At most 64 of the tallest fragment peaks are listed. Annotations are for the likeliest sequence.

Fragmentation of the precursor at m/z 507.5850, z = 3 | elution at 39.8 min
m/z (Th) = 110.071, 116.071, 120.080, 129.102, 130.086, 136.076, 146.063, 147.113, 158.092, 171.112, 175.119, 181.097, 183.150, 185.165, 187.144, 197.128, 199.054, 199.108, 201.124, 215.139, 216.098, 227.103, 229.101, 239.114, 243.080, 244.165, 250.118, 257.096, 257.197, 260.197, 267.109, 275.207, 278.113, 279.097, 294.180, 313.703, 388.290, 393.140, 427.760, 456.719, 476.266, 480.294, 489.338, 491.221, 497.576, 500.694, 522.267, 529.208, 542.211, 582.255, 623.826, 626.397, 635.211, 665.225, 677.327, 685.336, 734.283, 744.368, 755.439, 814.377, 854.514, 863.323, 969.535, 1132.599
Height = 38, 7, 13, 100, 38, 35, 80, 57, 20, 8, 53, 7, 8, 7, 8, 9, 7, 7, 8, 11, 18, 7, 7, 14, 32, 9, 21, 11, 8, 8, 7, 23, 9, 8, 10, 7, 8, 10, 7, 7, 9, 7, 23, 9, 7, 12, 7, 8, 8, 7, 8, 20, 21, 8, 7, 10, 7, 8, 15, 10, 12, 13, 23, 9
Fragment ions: 147.113 is y1; 275.207 is y2; 388.290 is y3; 489.338 is y4; 626.397 is y5; 313.703 is y5++; 755.439 is y6; 854.514 is y7; 427.760 is y7++; 969.535 is y8; 1132.599 is y9; 623.826 is y10++; 129.102 is y1-H2O; 130.086 is y1-NH3; 257.197 is y2-H2O; 476.266 is y8-H2O++; 257.096 is b2-H2O; 146.063 is a1; 187.144 is int. TI-CO; 197.128 is int. TI-H2O; 215.139 is int. TI; 216.098 is int. TN; 239.114 is int. HT; 250.118 is int. NY-CO; 267.109 is int. EH; 278.113 is int. NY; 279.097 is int. YD; 393.140 is int. NYD; 480.294 is int. HTIK; 110.071 is immonium H; 136.076 is immonium Y
Possible peptides:
#1 (ac)-MTNYDVEHTIKK (confident, 99%)
PTMs: acetylation on the N-terminus; Elemental formula: C66H105N17O22S; Monoisotopic mass: 1519.7341 Da; Precursor error: -0.6 ppm; Bonds covered: 10 of 11; Protein's organism: Homo sapiens; Order not fixed by the main ion series: M1-T2

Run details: The sample comes from Homo sapiens. Experimental condition: clinical group: histologically normal; time: adult; material: testis; extract: SDS-PAGE gel protein fractionation; method: gel fractionation, LTQ Orbitrap Elite; fraction: 10. Cleavage enzyme: trypsin. MS2 fragmentation method: HCD.